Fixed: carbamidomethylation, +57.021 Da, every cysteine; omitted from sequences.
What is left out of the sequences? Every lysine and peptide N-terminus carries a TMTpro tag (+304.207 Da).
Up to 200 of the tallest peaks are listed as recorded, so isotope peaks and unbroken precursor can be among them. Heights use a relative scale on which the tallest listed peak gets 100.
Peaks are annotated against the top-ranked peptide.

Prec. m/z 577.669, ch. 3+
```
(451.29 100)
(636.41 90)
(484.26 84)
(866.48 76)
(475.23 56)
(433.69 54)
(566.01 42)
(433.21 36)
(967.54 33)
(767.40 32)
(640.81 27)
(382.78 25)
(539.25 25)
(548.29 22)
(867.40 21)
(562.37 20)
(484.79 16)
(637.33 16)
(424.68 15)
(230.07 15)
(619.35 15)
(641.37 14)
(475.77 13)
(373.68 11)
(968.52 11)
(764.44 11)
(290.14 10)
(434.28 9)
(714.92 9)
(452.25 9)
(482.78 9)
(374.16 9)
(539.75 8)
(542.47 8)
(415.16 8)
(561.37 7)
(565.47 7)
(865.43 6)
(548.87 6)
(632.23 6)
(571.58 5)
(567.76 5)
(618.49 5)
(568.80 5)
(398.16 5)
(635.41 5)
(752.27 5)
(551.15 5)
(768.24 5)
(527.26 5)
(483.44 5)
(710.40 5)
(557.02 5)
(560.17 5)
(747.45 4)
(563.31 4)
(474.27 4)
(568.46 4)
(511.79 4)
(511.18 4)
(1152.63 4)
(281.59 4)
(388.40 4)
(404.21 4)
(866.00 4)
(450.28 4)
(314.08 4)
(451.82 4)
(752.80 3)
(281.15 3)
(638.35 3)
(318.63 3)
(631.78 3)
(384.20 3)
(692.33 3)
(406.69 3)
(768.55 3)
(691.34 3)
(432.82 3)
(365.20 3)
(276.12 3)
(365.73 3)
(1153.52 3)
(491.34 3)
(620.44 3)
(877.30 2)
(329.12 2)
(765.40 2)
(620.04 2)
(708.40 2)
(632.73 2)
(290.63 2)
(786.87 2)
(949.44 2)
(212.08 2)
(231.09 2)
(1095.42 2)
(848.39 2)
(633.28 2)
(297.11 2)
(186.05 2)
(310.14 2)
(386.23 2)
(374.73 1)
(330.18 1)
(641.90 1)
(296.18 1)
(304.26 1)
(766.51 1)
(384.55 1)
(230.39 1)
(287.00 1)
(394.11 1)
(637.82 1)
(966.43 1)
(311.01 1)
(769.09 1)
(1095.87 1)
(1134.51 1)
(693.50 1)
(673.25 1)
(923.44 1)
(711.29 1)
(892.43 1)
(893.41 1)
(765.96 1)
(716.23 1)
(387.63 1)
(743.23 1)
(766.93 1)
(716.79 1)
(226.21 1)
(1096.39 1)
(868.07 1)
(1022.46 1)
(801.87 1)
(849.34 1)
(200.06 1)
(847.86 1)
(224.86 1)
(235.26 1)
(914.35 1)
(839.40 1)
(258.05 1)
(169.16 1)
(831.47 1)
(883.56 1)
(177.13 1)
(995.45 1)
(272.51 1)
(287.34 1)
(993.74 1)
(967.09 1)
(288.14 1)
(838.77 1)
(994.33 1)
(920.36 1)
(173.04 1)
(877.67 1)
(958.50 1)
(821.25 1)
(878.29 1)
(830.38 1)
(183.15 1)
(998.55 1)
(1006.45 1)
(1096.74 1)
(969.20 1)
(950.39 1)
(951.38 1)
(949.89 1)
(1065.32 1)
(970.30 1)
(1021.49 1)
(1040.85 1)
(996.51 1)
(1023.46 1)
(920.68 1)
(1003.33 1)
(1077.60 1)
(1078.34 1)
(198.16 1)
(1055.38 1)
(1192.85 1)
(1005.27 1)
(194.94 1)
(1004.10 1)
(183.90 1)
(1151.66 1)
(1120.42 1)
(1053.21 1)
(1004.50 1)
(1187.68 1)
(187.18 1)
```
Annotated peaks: y1 (451.29), y3 (636.41), b6²⁺ (484.26), b5 (866.48), b6-H2O²⁺ (475.23), y5²⁺ (433.21), b6 (967.54), b4 (767.40), b9²⁺ (640.81), y4²⁺ (382.78), b7²⁺ (548.29), b5 iso1 (867.40), y2-NH3 (562.37), y3 iso1 (637.33), y3-NH3 (619.35), b6 iso1 (968.52), y4 (764.44), y2²⁺ (290.14), y6²⁺ (482.78), y2-H2O (561.37), y5 (865.43), b4 iso1 (768.24), y4-NH3 (747.45), y2-NH3 iso1 (563.31), b8 (1152.63), b1 (404.21), b8 iso1 (1153.52), b2 (491.34), y4 iso1 (765.40)
Top candidate: VSFEVTQGQK, probability 95%
Calculated mass: 1729.9860 Da
Backbone bonds with an ion: 8 of 9
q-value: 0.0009
Source protein: Cold shock protein (KY5_1988c, A0A291Q671)
Residues: 48-57
Taxon: Streptomyces formicae
Measured neutral mass: 1729.985 Da

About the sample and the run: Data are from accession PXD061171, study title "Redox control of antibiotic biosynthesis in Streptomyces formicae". Sample species: Streptomyces formicae. The sample: material: whole-cell biomass; medium: SFM agar; time: 5 days growth. Protease used: trypsin. Fragmentation was carried out by CID, with Orbitrap Eclipse as the instrument. Fragment m/z values are accurate only to about 0.5.